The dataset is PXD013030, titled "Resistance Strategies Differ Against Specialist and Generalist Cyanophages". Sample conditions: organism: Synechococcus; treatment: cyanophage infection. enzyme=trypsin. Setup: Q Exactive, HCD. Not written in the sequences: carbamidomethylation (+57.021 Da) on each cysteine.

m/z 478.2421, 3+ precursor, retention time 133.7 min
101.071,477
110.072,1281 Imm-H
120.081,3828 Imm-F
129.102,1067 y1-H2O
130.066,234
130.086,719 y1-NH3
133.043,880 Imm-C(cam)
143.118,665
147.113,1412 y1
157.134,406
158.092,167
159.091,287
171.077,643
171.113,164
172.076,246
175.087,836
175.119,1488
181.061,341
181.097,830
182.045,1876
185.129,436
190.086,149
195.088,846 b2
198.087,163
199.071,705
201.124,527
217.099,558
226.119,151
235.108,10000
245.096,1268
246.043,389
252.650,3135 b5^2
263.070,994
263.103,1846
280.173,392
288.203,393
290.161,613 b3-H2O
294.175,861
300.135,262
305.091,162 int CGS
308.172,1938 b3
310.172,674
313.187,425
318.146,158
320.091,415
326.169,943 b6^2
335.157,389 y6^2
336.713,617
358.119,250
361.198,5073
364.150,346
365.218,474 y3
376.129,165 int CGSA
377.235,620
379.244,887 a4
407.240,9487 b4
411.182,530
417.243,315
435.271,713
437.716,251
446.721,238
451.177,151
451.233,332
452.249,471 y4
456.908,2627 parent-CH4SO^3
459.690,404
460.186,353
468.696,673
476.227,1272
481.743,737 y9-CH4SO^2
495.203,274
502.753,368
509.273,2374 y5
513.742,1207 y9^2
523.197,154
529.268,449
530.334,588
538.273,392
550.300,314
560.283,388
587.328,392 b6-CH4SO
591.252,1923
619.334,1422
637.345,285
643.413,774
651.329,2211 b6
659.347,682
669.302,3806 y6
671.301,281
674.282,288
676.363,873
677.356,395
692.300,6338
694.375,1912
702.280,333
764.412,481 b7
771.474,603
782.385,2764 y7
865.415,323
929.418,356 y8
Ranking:
1. HGLVPM[+15.9949]LCGSAFK, 99%
Mods: oxidation on M6; Precursor error: +2.9 ppm